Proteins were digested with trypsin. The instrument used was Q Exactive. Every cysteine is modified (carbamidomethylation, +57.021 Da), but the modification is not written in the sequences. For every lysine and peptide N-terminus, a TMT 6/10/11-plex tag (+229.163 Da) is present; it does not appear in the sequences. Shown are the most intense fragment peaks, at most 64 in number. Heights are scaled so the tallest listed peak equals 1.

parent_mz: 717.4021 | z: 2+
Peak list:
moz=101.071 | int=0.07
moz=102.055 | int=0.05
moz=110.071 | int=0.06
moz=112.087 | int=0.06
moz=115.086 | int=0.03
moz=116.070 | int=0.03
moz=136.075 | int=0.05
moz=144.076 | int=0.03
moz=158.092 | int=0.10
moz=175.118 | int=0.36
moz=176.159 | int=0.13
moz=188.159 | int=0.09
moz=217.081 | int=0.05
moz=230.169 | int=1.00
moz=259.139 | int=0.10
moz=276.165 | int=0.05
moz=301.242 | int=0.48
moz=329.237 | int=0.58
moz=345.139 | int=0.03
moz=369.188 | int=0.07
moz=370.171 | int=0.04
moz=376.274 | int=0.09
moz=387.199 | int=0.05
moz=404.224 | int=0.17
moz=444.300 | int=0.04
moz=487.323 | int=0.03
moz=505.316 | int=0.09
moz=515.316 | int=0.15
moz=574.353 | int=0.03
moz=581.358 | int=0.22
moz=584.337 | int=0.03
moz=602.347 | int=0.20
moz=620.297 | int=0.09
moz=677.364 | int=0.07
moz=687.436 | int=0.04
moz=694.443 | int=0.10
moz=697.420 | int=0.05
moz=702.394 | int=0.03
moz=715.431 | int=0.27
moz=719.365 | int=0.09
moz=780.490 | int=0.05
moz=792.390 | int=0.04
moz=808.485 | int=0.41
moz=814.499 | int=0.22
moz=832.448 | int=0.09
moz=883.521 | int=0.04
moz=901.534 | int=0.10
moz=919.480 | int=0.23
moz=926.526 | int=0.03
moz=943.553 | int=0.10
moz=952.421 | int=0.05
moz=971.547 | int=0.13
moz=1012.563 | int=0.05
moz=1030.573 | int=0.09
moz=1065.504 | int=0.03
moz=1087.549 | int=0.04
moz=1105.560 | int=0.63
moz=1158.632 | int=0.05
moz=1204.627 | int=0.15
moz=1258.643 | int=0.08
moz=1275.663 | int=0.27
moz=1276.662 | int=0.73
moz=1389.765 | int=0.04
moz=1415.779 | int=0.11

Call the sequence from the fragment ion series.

Precursor m/z 717.4021 at 2+ works out to 1432.790 Da neutral mass.

For the y series, read from the C-terminus and start from water plus a proton (19.018):
y1 175.118: +156.100 = R
y2 276.165: +101.047 = T
y3 404.224: +128.059 = Q
y5 620.297: +216.073 = maybe D + T, or E + S; order not shown
y6 719.365: +99.068 = V
y7 832.448: +113.083 = L/I
y8 919.480: +87.032 = S
y9 1105.560: +186.080 = W
From the final y ion to the full peptide (MH+): 328.24 = V with the terminal +229.16

The b series goes from the N-terminus, and its starting value is a proton (1.007):
b1 329.237: +328.230 = V with the terminal +229.16
b2 515.316: +186.079 = W
b3 602.347: +87.031 = S
b4 715.431: +113.084 = L/I
b5 814.499: +99.068 = V
b6 901.534: +87.035 = S
b7 1030.573: +129.039 = E
b8 1158.632: +128.059 = Q
Between the last b ion and the whole peptide (MH+ - H2O): 257.15 = maybe R + T; order not shown

It matches VWSLVSEQTR, which is 1432.788 Da by calculation. The steps do not tell L from I, so the letters chosen there are not shown by the ladders.

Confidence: 99%
Ions assigned: 230.169 (whole tag); 1105.560 (y9); 329.237 (b1); 301.242 (a1); 175.118 (y1); 715.431 (b4); 919.480 (y8); 814.499 (b5); 602.347 (b3); 404.224 (y3); 515.316 (b2); 158.092 (y1-17); 901.534 (b6); 259.139 (y2-17); 832.448 (y7); 1030.573 (b7); 620.297 (y5); 719.365 (y6); 101.071 (immonium Q); 112.087 (immonium R-17); 387.199 (y3-17); 697.420 (b4-18); 217.081 (internal SE); 1012.563 (b7-18); 276.165 (y2); 1158.632 (b8); 102.055 (immonium E); 883.521 (b6-18); 687.436 (a4); 1087.549 (y9-18); 584.337 (b3-18); 487.323 (a2); 345.139 (internal SEQ); 574.353 (a3)